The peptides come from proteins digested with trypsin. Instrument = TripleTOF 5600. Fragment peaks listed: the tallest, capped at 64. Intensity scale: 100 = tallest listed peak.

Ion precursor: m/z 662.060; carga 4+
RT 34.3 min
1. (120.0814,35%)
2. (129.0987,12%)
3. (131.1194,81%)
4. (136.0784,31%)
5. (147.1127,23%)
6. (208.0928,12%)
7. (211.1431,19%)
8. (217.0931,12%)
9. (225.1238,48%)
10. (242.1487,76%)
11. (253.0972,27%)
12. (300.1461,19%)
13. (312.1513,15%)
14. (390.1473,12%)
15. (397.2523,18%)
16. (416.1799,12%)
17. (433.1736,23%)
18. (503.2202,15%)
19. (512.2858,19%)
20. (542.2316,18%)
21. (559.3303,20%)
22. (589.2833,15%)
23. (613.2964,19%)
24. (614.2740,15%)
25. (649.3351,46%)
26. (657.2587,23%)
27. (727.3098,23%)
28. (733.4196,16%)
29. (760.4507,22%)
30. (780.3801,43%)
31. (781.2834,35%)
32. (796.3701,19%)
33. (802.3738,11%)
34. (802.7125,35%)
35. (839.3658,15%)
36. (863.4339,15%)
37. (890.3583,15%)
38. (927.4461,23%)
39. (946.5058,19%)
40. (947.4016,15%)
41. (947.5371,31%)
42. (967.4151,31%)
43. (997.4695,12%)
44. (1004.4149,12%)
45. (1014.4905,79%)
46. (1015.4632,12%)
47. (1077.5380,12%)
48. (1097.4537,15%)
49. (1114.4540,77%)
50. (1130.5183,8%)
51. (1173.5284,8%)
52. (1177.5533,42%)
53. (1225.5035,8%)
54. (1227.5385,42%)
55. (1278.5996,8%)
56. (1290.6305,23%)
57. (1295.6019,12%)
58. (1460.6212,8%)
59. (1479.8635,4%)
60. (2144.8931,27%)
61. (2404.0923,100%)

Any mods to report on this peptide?
No modification to report.

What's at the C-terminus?
Lysine, symbol K.

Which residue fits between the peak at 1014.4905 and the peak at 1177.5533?
With a residue mass of 163.0633, tyrosine (Y) matches the gap of 163.0628.

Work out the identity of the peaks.
y1 (147.1127), y3 (397.2523), y4 (512.2858), y5 (649.3351), y6 (780.3801), y7 (927.4461), y8 (1014.4905), y9 (1177.5533), y9^2+ (589.2833), y10 (1290.6305), y19 (2404.0923), b2 (242.1487), y8-17 (997.4695), b2-17 (225.1238), int. PGYD (433.1736), int. PGYDHS (657.2587), F immonium (120.0814), Y immonium (136.0784)

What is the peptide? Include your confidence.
{"LQPGYDHSYFFIYSFMHDHIK": 0.99}

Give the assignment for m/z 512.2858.
The peak at m/z 512.2858 is the ion y4, which here means the last 4 residues (DHIK), charge 1+.